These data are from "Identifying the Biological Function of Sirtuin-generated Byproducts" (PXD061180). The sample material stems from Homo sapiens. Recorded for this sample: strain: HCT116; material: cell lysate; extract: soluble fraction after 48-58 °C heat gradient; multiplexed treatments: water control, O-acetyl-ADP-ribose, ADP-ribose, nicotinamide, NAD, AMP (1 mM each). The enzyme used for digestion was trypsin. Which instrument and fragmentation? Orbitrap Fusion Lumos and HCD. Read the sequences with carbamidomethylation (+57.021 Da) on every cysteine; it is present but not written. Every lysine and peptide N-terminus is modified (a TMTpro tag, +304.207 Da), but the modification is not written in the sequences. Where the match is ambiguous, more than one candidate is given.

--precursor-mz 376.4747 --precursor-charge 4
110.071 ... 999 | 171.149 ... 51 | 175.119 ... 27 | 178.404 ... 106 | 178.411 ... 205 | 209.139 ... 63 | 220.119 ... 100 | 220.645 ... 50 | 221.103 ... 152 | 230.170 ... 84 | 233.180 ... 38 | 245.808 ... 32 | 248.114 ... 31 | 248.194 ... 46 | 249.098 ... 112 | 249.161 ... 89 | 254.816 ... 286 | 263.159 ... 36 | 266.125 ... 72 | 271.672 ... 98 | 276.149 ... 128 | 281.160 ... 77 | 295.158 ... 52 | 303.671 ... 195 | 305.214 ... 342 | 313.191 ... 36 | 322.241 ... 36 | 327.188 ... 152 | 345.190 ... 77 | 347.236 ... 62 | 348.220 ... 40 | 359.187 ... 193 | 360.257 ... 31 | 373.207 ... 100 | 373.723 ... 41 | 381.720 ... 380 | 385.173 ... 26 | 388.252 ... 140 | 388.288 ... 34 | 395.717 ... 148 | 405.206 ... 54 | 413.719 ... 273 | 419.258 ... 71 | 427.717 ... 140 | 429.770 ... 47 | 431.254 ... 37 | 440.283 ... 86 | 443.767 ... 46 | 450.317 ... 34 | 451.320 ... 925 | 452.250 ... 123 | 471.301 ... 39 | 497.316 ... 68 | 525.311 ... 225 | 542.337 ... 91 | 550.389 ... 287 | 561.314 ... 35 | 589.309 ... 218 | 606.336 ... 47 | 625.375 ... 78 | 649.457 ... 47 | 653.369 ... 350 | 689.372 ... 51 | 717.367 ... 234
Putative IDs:
* M(+15.99)HQHVVK, secure, 99%
Theoretical neutral mass: 1501.8684 Da | Error: +0.8 ppm | Intensity explained: 49% | Cleavages seen: 6 of 6 | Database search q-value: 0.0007 | Protein match: Type 1 phosphatidylinositol 4,5-bisphosphate 4-phosphatase (PIP4P1, Q86T03) | Position in protein: 97-103 | Stretches of unproven order: none
Ions assigned:
110.071 ... 999 <imm(H)> | 171.149 ... 51 <n/a> | 175.119 ... 27 <n/a> | 178.404 ... 106 <n/a> | 178.411 ... 205 <n/a> | 209.139 ... 63 <n/a> | 220.119 ... 100 <n/a> | 220.645 ... 50 <n/a> | 221.103 ... 152 <n/a> | 230.170 ... 84 <n/a> | 233.180 ... 38 <n/a> | 245.808 ... 32 <n/a> | 248.114 ... 31 <n/a> | 248.194 ... 46 <n/a> | 249.098 ... 112 <n/a> | 249.161 ... 89 <n/a> | 254.816 ... 286 <n/a> | 263.159 ... 36 <n/a> | 266.125 ... 72 <n/a> | 271.672 ... 98 <n/a> | 276.149 ... 128 <n/a> | 281.160 ... 77 <n/a> | 295.158 ... 52 <b2++> | 303.671 ... 195 <n/a> | 305.214 ... 342 <intact tag> | 313.191 ... 36 <n/a> | 322.241 ... 36 <n/a> | 327.188 ... 152 <n/a> | 345.190 ... 77 <n/a> | 347.236 ... 62 <n/a> | 348.220 ... 40 <n/a> | 359.187 ... 193 <b3++> | 360.257 ... 31 <n/a> | 373.207 ... 100 <n/a> | 373.723 ... 41 <n/a> | 381.720 ... 380 <n/a> | 385.173 ... 26 <n/a> | 388.252 ... 140 <n/a> | 388.288 ... 34 <n/a> | 395.717 ... 148 <n/a> | 405.206 ... 54 <n/a> | 413.719 ... 273 <n/a> | 419.258 ... 71 <n/a> | 427.717 ... 140 <b4++> | 429.770 ... 47 <n/a> | 431.254 ... 37 <n/a> | 440.283 ... 86 <n/a> | 443.767 ... 46 <n/a> | 450.317 ... 34 <n/a> | 451.320 ... 925 <y1> | 452.250 ... 123 <b1> | 471.301 ... 39 <n/a> | 497.316 ... 68 <n/a> | 525.311 ... 225 <b2-CH4SO> | 542.337 ... 91 <n/a> | 550.389 ... 287 <y2> | 561.314 ... 35 <a2> | 589.309 ... 218 <b2> | 606.336 ... 47 <n/a> | 625.375 ... 78 <n/a> | 649.457 ... 47 <y3> | 653.369 ... 350 <b3-CH4SO> | 689.372 ... 51 <a3> | 717.367 ... 234 <b3>